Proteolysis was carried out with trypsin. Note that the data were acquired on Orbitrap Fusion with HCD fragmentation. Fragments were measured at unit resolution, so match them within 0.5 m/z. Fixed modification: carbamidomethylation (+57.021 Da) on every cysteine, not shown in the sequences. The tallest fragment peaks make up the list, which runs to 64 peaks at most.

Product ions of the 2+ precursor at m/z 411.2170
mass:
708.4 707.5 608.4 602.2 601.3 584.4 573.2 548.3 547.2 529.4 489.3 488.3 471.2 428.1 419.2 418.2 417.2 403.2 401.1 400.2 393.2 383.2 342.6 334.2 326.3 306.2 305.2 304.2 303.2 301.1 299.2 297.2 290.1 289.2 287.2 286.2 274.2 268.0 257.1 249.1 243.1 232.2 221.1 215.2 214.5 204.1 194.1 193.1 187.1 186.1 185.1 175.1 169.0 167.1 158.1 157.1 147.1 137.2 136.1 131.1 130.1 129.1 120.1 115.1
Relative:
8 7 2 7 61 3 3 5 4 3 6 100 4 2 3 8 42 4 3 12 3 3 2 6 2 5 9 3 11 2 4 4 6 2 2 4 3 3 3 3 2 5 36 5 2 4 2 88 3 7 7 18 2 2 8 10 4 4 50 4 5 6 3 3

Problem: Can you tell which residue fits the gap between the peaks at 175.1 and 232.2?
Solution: A residue mass of 57.0, that of glycine (G), matches the observed gap of 57.1.

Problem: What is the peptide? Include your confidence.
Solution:
#1 GYLANAGR, probability 0.99

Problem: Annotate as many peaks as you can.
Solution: Y immonium 136.1; y1-H2O 157.1; y1 175.1; a2 193.1; b2 221.1; y2 232.2; y3-NH3 286.2; y3 303.2; b3 334.2; y4-NH3 400.2; y4-NH3 13C 401.1; y4 417.2; y4 13C 418.2; y5 488.3; y5 13C 489.3; y6-NH3 584.4; y6 601.3; y6 13C 602.2

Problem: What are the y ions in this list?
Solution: y1, y2, y3, y4, y5 and y6.

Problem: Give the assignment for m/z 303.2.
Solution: Identity of m/z 303.2: y3 - the last 3 residues (AGR), charge 1+.